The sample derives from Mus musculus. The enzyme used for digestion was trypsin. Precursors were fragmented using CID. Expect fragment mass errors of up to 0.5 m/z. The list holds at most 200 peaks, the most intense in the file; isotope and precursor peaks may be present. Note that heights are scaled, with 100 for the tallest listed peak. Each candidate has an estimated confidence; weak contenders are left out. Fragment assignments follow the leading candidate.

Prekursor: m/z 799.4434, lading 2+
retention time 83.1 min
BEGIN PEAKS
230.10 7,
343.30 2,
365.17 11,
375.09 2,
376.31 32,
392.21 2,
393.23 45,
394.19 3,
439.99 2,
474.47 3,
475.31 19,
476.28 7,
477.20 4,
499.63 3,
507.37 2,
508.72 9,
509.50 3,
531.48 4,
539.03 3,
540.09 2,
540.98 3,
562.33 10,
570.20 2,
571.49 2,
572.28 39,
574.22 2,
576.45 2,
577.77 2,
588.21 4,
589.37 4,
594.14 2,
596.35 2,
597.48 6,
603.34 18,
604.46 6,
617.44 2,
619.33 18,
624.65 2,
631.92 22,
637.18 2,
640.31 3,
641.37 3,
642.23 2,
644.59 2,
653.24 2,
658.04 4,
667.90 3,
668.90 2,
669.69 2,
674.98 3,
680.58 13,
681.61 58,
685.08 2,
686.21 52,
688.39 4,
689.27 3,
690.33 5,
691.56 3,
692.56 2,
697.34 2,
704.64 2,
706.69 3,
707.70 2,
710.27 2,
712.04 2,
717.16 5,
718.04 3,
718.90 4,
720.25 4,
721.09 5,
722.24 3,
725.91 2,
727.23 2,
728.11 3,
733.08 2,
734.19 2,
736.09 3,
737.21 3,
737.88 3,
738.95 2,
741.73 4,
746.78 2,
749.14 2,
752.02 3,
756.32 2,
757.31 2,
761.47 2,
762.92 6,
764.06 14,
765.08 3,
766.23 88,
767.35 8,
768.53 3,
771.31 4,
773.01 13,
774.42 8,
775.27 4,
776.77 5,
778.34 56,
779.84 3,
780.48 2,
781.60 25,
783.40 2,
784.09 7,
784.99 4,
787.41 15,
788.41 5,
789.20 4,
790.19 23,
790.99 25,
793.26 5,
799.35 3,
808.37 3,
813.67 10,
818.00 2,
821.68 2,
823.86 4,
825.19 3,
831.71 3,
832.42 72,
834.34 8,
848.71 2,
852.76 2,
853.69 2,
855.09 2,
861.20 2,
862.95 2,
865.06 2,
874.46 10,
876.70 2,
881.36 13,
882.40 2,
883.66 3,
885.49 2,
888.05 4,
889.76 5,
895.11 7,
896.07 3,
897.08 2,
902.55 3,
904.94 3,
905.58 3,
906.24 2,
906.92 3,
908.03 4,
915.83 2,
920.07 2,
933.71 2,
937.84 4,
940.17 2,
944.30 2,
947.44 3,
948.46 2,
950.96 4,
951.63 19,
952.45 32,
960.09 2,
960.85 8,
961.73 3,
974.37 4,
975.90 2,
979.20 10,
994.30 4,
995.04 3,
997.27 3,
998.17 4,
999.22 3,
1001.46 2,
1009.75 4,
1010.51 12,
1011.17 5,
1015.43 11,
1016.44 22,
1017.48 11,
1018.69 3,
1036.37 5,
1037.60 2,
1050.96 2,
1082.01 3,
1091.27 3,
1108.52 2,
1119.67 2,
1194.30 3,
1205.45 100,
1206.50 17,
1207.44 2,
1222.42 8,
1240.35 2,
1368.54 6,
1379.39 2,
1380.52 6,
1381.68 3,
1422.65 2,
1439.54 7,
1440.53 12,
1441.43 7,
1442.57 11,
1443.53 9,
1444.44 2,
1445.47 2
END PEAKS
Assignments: 376.31 = y1 +K[TMT6plex], 562.33 = y2 +W, 619.33 = y3 +G, 766.23 = y4 +F, 881.36 = y5 +D, 1108.52 = y7 +NL, 1205.45 = y8 +P, 603.34 = y8(2+), 393.23 = b1 +[TMT6plex]-Y, 832.42 = b5, 365.17 = a1, 790.19 = prec-18(2+), 394.19 = b1 13C, 767.35 = y4 13C, 882.40 = y5 13C, 1206.50 = y8 13C
Top hit: [TMT6plex]-YPNLDFGWK[TMT6plex] - 99%
Formula: C72[13C]8H114N14[15N]2O18
Share of listed intensity explained: 31%
Bonds covered: 7 of 8
Taxon: Mus musculus
Observed mass: 1596.872 Da
Order taken from the database: N3-L4